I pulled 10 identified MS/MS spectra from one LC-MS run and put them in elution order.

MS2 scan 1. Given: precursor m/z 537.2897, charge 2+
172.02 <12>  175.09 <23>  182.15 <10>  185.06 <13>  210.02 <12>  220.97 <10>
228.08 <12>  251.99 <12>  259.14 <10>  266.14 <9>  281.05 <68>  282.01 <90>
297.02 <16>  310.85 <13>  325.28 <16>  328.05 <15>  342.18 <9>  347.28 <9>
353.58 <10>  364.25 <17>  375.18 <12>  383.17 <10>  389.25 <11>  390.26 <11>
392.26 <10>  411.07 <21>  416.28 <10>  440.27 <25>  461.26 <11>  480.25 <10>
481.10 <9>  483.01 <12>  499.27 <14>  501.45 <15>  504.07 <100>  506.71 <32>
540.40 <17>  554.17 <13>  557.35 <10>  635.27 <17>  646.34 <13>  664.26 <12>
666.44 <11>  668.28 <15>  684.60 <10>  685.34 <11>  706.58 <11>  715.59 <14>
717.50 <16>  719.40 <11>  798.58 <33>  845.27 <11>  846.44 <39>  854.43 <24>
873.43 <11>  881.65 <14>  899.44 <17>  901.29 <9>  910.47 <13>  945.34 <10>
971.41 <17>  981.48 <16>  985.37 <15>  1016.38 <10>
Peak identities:
ion	m/z
y1	175.09
y3	389.25
y5	646.34
y6	717.50
y7	846.44
b2	228.08
b5	557.35
b6	685.34
b7	798.58
b8	899.44
y4-H2O	499.27
b6-NH3	668.28
y2-NH3 or y4++	259.14
Rank 1: RAEAEQLTR (confident, 98%)
Chemical formula: C43H76N16O16; Measured neutral mass: 1072.565 Da

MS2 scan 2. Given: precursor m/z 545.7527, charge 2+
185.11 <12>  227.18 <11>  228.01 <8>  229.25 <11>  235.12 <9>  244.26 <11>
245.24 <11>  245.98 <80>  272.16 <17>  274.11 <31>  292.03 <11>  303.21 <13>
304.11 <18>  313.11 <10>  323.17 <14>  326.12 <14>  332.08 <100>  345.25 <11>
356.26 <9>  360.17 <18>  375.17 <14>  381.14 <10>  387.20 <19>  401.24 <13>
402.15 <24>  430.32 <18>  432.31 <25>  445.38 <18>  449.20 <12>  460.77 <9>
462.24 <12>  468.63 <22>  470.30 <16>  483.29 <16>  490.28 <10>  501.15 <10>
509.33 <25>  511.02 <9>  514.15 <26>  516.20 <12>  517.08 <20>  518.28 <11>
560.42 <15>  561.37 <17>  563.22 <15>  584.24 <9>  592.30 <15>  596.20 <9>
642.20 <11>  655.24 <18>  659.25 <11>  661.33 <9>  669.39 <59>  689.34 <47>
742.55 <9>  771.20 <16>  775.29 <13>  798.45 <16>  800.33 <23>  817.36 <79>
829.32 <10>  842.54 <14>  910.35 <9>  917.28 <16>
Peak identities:
ion	m/z
y2	304.11
y3	375.17
y4	432.31
y6	689.34
y6++	345.25
y7	817.36
b2	274.11
b3	402.15
b5	659.25
y7-NH3	800.33
b4-NH3	514.15
b5-NH3	642.20
a2	245.98
Rank 1: C(+57.02)LQEQGAER (confident, 99%)
Chemical formula: C42H71N15O17S; Measured neutral mass: 1089.491 Da

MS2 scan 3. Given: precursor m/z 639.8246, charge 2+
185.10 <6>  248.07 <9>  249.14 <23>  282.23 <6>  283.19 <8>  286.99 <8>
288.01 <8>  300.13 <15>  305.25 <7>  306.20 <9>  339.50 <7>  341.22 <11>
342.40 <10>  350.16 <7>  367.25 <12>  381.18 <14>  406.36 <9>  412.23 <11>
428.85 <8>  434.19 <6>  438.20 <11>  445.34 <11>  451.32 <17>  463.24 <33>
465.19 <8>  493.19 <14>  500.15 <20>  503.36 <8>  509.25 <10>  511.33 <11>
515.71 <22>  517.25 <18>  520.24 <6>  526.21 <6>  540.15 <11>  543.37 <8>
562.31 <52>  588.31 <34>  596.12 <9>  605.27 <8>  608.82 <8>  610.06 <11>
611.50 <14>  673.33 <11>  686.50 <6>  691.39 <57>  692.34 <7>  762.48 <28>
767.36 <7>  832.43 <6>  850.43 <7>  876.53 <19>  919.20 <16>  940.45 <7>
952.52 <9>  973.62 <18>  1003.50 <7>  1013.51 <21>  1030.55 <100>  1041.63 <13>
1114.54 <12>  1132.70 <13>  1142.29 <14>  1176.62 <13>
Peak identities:
ion	m/z
y2	248.07
y4	463.24
y5	562.31
y6	691.39
y7	762.48
y8	876.53
y9	973.62
y10	1030.55
y10++	515.71
b2	249.14
b3	306.20
b5	517.25
b6	588.31
b11	1132.70
y4-H2O	445.34
y6-H2O	673.33
b5-NH3	500.15
a10	1003.50
b10-H2O or y10-NH3	1013.51
b11-H2O or y11-NH3	1114.54
y6 isotope	692.34
Rank 1: FTGPNAEVNTTK (confident, 99%)
Chemical formula: C55H87N15O20; Measured neutral mass: 1277.635 Da

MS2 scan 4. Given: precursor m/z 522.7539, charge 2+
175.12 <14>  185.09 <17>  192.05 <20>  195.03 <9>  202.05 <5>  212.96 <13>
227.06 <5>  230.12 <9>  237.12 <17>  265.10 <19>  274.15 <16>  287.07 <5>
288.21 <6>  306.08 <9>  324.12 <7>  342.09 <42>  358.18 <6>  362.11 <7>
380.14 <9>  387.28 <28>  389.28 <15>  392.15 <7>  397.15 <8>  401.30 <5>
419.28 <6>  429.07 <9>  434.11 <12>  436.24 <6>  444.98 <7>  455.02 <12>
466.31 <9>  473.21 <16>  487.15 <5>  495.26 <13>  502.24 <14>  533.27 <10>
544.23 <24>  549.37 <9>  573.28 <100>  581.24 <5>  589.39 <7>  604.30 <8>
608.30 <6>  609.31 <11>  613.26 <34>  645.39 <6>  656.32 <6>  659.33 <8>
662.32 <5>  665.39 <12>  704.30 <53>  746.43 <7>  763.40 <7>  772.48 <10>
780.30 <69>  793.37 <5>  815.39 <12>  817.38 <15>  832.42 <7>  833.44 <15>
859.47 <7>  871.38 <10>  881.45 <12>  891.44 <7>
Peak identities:
ion	m/z
y1	175.12
y2	288.21
y3	389.28
y5	665.39
y6	780.30
y7	881.45
b2	265.10
b3	380.14
b5	656.32
y6-NH3	763.40
b3-H2O	362.11
a2	237.12
Rank 1: YTDFETLR (confident, 99%)
Chemical formula: C47H69N11O16; Measured neutral mass: 1043.493 Da

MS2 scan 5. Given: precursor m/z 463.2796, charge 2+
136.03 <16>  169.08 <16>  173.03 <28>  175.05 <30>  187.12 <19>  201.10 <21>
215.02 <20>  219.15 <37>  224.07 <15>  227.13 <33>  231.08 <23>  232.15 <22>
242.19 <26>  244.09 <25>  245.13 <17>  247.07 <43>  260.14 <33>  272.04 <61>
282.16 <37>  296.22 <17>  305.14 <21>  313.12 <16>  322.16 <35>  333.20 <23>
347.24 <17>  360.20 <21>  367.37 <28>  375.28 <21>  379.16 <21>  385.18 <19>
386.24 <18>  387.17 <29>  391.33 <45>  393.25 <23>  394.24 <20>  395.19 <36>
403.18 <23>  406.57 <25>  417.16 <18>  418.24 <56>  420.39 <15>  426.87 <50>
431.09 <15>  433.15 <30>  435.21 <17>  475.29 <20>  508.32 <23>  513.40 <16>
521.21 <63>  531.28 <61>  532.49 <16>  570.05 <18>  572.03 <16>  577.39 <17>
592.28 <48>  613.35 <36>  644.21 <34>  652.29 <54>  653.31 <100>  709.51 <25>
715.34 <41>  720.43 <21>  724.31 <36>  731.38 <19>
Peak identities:
ion	m/z
y1	175.05
y4	418.24
y5	531.28
y6	644.21
y7	715.34
b3	282.16
b4	395.19
b5	508.32
y2-NH3	215.02
Rank 1: LPAIIGEGR (confident, 99%)
Chemical formula: C41H72N12O12; Measured neutral mass: 924.545 Da

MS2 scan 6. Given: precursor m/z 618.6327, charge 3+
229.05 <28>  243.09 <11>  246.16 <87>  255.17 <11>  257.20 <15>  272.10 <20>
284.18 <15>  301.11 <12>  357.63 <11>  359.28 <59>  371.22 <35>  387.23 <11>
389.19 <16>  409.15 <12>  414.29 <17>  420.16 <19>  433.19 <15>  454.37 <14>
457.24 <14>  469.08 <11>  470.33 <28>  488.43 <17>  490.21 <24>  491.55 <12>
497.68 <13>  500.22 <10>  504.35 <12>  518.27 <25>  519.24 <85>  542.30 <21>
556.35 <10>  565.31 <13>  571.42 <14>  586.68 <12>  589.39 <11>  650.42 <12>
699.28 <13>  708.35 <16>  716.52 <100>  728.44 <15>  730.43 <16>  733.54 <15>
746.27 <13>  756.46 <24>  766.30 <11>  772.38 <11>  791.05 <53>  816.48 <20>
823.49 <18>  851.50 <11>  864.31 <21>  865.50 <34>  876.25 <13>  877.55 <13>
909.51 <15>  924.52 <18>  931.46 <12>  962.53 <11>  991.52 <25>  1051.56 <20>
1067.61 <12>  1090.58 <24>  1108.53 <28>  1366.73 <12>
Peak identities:
ion	m/z
y5	542.30
y7	728.44
y10	1067.61
y13	1366.73
y14++	733.54
y15++	791.05
b3	389.19
b4	488.43
b8	924.52
b3-H2O	371.22
b4-H2O	470.33
b10-H2O	1108.53
a2	246.16
Rank 1: C(+57.02)IDVAVEHDSGENPLAK (fairly confident, 90%)
Chemical formula: C77H124N22O29S; Measured neutral mass: 1852.876 Da

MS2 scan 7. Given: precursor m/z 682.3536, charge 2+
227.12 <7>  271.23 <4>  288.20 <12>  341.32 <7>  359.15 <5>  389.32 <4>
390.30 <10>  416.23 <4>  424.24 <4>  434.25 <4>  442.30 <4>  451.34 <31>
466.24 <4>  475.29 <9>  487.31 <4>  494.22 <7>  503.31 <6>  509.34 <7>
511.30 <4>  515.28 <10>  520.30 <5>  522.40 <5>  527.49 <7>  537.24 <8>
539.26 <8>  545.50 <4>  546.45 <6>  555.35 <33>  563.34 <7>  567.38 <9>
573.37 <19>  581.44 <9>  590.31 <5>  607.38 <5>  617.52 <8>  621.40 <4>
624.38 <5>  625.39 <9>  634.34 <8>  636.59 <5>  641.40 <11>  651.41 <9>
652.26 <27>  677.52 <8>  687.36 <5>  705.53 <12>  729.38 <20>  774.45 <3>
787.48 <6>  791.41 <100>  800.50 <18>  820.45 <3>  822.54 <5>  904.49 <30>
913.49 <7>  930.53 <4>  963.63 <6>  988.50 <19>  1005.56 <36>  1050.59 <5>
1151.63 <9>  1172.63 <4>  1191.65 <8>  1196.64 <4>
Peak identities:
ion	m/z
y2	288.20
y3	451.34
y5	677.52
y6	791.41
y7	904.49
y8	1005.56
y8++	503.31
y10	1191.65
b4	359.15
b6	573.37
b7	687.36
b9	913.49
y2-NH3	271.23
y3-NH3	434.25
y4-NH3	563.34
y6-NH3	774.45
y8-NH3	988.50
b5-H2O	442.30
b6-H2O	555.35
b11-NH3	1172.63
Rank 1: ATGETLNPEYLR (confident, 99%)
Chemical formula: C59H94N16O21; Measured neutral mass: 1362.693 Da

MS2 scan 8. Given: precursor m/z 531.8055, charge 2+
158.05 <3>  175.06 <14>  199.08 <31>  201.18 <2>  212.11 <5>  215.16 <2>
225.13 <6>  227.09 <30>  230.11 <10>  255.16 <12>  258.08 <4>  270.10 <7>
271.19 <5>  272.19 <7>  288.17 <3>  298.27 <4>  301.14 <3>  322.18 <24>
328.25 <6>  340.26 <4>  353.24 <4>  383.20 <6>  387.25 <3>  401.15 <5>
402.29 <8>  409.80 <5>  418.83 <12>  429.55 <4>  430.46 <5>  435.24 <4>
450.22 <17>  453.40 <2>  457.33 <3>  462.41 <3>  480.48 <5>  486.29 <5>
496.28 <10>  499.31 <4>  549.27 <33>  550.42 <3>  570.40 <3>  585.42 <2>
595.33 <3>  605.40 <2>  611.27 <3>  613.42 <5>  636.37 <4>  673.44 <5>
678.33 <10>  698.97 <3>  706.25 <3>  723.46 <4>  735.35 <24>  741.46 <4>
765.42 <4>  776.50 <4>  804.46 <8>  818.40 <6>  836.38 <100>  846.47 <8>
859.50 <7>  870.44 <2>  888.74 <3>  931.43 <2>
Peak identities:
ion	m/z
y1	175.06
y2	322.18
y3	450.22
y4	549.27
y5	678.33
y6	735.35
y7	836.38
y7++	418.83
b2	227.09
b3	328.25
b6	613.42
b7	741.46
y1-NH3	158.05
y7-H2O	818.40
y8-H2O	931.43
b5-H2O	496.28
b6-H2O	595.33
b7-H2O	723.46
b8-H2O	870.44
a2	199.08
a5	486.29
y4 isotope	550.42
Rank 1: LLTGEVQFR (confident, 99%)
Chemical formula: C48H79N13O14; Measured neutral mass: 1061.596 Da

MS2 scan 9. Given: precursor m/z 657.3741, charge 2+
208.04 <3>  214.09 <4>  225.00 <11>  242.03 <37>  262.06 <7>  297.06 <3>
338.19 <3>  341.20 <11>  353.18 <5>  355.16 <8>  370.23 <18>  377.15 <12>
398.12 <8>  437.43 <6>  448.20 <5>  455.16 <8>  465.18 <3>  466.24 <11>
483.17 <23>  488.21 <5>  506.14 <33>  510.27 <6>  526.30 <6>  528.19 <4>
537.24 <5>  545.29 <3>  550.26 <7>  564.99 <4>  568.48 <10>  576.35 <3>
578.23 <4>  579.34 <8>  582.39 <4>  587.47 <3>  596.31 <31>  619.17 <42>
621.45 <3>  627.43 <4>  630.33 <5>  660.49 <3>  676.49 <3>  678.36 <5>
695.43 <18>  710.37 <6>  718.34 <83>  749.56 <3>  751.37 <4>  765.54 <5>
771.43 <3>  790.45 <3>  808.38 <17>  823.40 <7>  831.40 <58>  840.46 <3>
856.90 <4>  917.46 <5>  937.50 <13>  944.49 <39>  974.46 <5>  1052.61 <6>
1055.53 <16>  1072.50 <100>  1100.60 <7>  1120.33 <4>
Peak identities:
ion	m/z
y2	262.06
y3	377.15
y4	506.14
y5	619.17
y6	718.34
y7	831.40
y8	944.49
y9	1072.50
b2	242.03
b3	370.23
b4	483.17
b5	596.31
b6	695.43
b7	808.38
b8	937.50
b9	1052.61
y4-H2O	488.21
y9-NH3	1055.53
b2-NH3	225.00
b3-NH3	353.18
b4-H2O	465.18
b4-NH3	466.24
b5-H2O	578.23
b5-NH3	579.34
b6-NH3	678.36
b7-H2O	790.45
a2	214.09
a4	455.16
Rank 1: LQQLIVIEDDK (confident, 99%)
Chemical formula: C58H100N14O20; Measured neutral mass: 1312.734 Da

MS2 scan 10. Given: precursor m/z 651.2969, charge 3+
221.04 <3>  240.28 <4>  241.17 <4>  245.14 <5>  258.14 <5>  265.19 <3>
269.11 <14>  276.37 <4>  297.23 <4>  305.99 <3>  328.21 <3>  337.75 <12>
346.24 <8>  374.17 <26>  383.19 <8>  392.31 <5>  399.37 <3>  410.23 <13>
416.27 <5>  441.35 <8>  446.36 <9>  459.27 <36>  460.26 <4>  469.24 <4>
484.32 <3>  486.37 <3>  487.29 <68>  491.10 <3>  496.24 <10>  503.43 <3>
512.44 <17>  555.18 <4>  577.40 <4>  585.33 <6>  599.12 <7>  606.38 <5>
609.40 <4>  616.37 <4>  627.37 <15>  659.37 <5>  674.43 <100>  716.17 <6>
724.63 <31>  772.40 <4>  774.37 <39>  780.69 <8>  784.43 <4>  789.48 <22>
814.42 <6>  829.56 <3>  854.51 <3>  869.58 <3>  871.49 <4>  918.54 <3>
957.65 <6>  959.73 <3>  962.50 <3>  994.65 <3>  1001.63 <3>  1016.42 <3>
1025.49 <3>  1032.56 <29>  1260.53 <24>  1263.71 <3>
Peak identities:
ion	m/z
y2	276.37
y4	446.36
y5	577.40
y6	674.43
y6++	337.75
y7	789.48
y8	918.54
y9	1032.56
y10++	585.33
y12++	724.63
y14++	854.51
b2	245.14
b3	392.31
y2-H2O	258.14
b3-H2O	374.17
b4-H2O	487.29
b10-H2O	1260.53
Rank 1: EDFLFMHNEDPMAVEK (confident, 99%)
Chemical formula: C86H126N20O28S2; Measured neutral mass: 1950.869 Da

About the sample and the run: Sample: Leishmania donovani. Experimental condition: strain: HU3; material: promastigote cells; time: mid-logarithmic growth phase; medium: RPMI with 10% fetal bovine serum and hemin. The sample was digested using trypsin. Data were collected on LTQ Orbitrap Velos. Expect fragment mass errors of up to 0.5 m/z.